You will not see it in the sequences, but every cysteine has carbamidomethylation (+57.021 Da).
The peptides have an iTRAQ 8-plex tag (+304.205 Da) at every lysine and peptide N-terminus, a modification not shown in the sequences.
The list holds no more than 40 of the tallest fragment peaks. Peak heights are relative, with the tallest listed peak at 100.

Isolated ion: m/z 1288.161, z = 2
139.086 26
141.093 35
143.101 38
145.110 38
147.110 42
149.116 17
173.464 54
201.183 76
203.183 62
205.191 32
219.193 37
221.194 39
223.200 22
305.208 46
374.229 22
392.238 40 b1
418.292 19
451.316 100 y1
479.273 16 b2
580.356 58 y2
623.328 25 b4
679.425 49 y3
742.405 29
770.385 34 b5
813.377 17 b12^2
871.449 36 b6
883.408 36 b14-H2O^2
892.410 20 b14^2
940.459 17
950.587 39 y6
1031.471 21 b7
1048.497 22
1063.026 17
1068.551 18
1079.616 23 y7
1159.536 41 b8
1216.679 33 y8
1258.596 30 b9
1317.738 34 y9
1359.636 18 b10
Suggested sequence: SSSGFTCQVTHEGTIVEK
Match probability: 99%
Runners-up: none
Modified residues: only the fixed ones | Formula: C96[13C]14H179N29[15N]2O37S | Matched intensity: 49% | Cleavages seen: 15 of 17 | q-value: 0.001

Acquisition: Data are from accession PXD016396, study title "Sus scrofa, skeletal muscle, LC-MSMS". Taxonomy: Sus scrofa domesticus. Weaned piglets were fed a control diet (1.31% lysine), a lysine-deficient diet (0.83%), or a lysine-deficient diet followed by rescue with the control level, to test whether satellite cells and the mTORC1 pathway mediate lysine-driven muscle growth. Longissimus dorsi muscle from day 28 was analysed by 8-plex iTRAQ proteomics, with the three diet groups multiplexed in each run. Experimental condition: run type: fraction series; strain: Duroc x Landrace x Large White crossbred; material: longissimus dorsi skeletal muscle; multiplexed diets: control (1.31% lysine), lysine deficiency (0.83% lysine), lysine rescue, pooled reference; fraction: 12. Proteins were digested with trypsin. Acquisition details: instrument Orbitrap Fusion, fragmentation HCD.